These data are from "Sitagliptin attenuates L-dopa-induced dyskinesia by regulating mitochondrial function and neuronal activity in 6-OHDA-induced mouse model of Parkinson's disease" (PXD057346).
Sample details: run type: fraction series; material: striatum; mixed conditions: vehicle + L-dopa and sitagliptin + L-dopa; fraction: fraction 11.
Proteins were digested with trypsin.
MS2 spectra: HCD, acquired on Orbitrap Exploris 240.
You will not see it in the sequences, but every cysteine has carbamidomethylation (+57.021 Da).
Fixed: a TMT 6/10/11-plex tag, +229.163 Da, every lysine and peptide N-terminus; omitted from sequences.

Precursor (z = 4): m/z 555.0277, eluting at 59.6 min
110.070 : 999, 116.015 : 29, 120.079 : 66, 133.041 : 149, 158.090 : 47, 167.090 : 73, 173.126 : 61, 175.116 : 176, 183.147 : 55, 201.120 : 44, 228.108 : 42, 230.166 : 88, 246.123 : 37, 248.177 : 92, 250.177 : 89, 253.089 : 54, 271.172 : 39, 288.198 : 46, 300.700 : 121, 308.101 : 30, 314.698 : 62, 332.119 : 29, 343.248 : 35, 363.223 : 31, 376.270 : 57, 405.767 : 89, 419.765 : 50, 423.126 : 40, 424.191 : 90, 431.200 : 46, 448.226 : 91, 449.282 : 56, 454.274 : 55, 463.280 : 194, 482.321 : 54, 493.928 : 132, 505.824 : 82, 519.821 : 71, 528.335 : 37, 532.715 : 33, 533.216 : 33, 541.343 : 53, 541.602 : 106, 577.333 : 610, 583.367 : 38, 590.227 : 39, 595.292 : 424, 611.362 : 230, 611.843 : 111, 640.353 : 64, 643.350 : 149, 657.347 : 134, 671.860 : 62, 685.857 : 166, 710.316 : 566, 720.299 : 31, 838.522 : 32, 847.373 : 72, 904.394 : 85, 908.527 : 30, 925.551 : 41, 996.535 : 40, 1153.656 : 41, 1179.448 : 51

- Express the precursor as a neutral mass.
  2216.082 Da; that is (m/z − 1.00728) times 4.

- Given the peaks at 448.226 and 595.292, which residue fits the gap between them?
  The peaks are 147.066 apart, matching phenylalanine (F) with residue mass 147.068.

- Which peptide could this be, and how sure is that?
  LREPISLDCGHDFCIR
Assignment confidence: almost certain, 99%

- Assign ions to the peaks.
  {"110.070": "imm H", "120.079": "imm F", "133.041": "imm C(cam)", "158.090": "y1-17", "173.126": "int. IS-28", "175.116": "y1", "201.120": "int. IS", "230.166": "cleaved tag", "250.177": "b2^2+", "253.089": "int. HD", "271.172": "y2-17", "288.198": "y2", "308.101": "int. FC", "314.698": "b3^2+", "343.248": "b1", "363.223": "b4^2+", "419.765": "b5^2+", "423.126": "int. DFC", "424.191": "y6^2+", "431.200": "y3-17", "448.226": "y3", "454.274": "b6-18^2+", "463.280": "b6^2+", "482.321": "b2-17", "519.821": "b7^2+", "532.715": "y8^2+", "533.216": "y8^2+ iso1", "541.602": "b12^3+", "577.333": "b8^2+", "590.227": "y9^2+", "595.292": "y4", "611.362": "b3-17", "657.347": "b9^2+", "685.857": "b10^2+", "710.316": "y5", "838.522": "b5", "847.373": "y6", "904.394": "y7", "908.527": "b6-17", "925.551": "b6", "1153.656": "b8", "1179.448": "y9"}

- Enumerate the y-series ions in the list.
  y1, y2, y3, y4, y5, y6, y7, y8 and y9.